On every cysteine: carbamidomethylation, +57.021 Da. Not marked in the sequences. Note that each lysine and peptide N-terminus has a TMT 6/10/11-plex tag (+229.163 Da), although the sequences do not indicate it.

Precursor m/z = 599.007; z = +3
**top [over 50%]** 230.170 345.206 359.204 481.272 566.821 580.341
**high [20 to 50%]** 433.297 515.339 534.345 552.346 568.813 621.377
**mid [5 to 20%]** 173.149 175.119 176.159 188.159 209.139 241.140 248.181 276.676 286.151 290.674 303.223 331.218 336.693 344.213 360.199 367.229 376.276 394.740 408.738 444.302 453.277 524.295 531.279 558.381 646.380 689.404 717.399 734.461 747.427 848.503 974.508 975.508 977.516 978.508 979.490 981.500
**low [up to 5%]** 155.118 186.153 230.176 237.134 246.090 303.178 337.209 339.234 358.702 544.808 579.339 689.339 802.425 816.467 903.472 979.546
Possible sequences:
#1 HNVHVMNISTGK, secure, 99%
Mods: only the fixed ones; Chemical formula: C72[13C]8H133N21[15N]2O21S; Bond coverage: 11 of 11; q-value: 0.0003; Protein's organism: Rattus norvegicus; Precursor neutral mass: 1793.999 Da; Order not fixed by the main ion series: none
Labelled peaks:
y(1)	376.28
y(2)	433.30
y(3)	534.35
y(4)	621.38
y(5)	734.46
y(6)	848.50
y(7)	979.55
b(1)	367.23
b(2)	481.27
b(2)(2+)	241.14
b(3)	580.34
b(3)(2+)	290.67
b(4)	717.40
b(4)(2+)	359.20
b(5)	816.47
b(5)(2+)	408.74
b(7)(2+)	531.28
a(1)	339.23
a(2)	453.28
a(3)	552.35
a(4)	689.40
int(VH-28)	209.14
int(VH)	237.13
int(MN)	246.09
whole tag	230.17

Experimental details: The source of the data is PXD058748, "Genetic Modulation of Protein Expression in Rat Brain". The biological material was derived from Rattus norvegicus. Sample conditions: material: whole brain. The proteins underwent trypsin digestion. Acquisition: HCD on Orbitrap Fusion.